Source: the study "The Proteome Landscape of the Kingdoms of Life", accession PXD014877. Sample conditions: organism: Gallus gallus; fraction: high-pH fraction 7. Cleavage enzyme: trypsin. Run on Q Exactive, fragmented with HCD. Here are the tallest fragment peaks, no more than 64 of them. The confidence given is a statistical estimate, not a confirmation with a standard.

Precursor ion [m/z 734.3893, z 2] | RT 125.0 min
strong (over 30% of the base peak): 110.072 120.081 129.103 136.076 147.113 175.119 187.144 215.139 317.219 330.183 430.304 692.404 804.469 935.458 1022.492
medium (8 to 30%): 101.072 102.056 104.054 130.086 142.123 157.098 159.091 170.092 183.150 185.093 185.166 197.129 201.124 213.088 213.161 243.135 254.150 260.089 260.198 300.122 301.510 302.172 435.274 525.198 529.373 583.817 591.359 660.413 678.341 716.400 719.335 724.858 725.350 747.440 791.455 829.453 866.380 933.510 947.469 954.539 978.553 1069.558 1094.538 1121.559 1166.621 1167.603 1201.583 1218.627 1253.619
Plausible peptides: {"TLSPDYVTPYLAK": "high"}
Mods: none
Calculated monoisotopic mass: 1466.7657 Da
Precursor error: -1.1 ppm
Intensity explained: 36%
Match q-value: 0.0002
Precursor neutral mass: 1466.764 Da
Stretches of unproven order: T1-L2, P9-A12
Fragment ions: y1-H2O 129.103; y1-NH3 130.086; Y immonium 136.076; y1 147.113; a2 187.144; b2-H2O 197.129; y2-NH3 201.124; b2 215.139; SPD internal 300.122; b3 302.172; y10²⁺ 583.817; y5 591.359; y6 692.404; y7 791.455; y8 954.539; y9 1069.558; y10 1166.621; y11 1253.619